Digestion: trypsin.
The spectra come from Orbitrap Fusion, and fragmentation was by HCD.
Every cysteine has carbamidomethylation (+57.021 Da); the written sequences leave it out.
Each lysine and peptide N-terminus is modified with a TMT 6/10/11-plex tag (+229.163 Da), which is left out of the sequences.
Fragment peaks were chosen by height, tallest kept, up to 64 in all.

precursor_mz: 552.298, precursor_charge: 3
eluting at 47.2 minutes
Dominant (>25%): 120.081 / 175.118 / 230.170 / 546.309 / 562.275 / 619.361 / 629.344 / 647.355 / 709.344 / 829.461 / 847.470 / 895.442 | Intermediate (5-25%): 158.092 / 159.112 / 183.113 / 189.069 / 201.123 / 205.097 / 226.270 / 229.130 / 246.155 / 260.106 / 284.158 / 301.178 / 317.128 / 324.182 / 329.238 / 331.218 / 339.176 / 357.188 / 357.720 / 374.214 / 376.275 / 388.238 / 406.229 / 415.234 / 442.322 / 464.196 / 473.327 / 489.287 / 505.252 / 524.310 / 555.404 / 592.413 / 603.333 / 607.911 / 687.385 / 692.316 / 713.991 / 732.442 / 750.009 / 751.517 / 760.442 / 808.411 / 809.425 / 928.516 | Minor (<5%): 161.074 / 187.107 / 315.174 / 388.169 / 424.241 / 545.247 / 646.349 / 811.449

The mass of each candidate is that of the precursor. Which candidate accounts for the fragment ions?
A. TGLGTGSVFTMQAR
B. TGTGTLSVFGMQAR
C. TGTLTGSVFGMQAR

B

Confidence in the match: 0.99
What each peak is:
* 120.08 = immonium F
* 158.09 = y(1)-NH3
* 159.11 = SV-CO internal
* 161.07 = GM-CO internal
* 175.12 = y(1)
* 183.11 = LS-H2O internal
* 187.11 = SV internal
* 189.07 = GM internal
* 201.12 = LS internal
* 205.10 = FG internal
* 229.13 = y(2)-NH3
* 230.17 = intact tag
* 246.16 = y(2)
* 260.11 = MQ internal
* 317.13 = GMQ internal
* 331.22 = b(1)
* 357.19 = y(3)-NH3
* 374.21 = y(3)
* 388.24 = b(2)
* 464.20 = FGMQ internal
* 489.29 = b(3)
* 505.25 = y(4)
* 545.25 = y(5)-NH3
* 546.31 = b(4)
* 562.28 = y(5)
* 619.36 = a(5)
* 629.34 = b(5)-H2O
* 647.36 = b(5)
* 692.32 = y(6)-NH3
* 709.34 = y(6)
* 732.44 = a(6)
* 760.44 = b(6)
* 808.41 = y(7)
* 829.46 = b(7)-H2O
* 847.47 = b(7)
* 895.44 = y(8)